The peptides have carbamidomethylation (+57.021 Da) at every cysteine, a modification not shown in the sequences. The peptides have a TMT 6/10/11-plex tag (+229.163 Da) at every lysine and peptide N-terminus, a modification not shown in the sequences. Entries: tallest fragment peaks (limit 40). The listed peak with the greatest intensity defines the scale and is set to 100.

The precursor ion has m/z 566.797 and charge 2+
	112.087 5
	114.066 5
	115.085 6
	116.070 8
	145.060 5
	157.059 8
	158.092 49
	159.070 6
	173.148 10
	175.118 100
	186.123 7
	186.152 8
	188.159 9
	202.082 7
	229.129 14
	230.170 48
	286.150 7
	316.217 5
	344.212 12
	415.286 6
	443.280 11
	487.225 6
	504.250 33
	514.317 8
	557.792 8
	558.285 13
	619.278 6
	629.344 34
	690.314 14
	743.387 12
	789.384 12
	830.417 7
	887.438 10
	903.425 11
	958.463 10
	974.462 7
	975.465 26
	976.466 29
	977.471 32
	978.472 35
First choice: NVADNSGAR
Estimated confidence: confident
Other candidates: none
Elemental formula: C42[13C]4H78N15[15N]O17 | Protein: Large ribosomal subunit protein uL14c (rpl14, A0A0S2ICW7) | Precursor neutral mass: 1131.579 Da | Order not shown by the fragments: none
Marked peaks: 112.087 R-NH3 immonium; 145.060 SG internal; 158.092 y1-NH3; 175.118 y1; 202.082 NS internal; 229.129 y2-NH3; 230.170 intact tag; 286.150 y3-NH3; 316.217 a1; 344.212 b1; 415.286 a2; 443.280 b2; 487.225 y5-NH3; 504.250 y5; 514.317 b3; 557.792 precursor-H2O++; 558.285 precursor-NH3++; 619.278 y6; 629.344 b4; 690.314 y7; 743.387 b5; 789.384 y8; 830.417 b6; 887.438 b7

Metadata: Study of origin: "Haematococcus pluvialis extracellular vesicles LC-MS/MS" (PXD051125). Sample conditions: organism: Haematococcus pluvialis; material: extracellular vesicles from culture medium; treatment: high light (350 µmol/m2/s) and sodium acetate (45 mM) stress; extract: exosome protein extraction kit, tryptic peptides; method: TMT labelling, HPLC fractionation, LC-MS/MS. The peptides come from proteins digested with trypsin.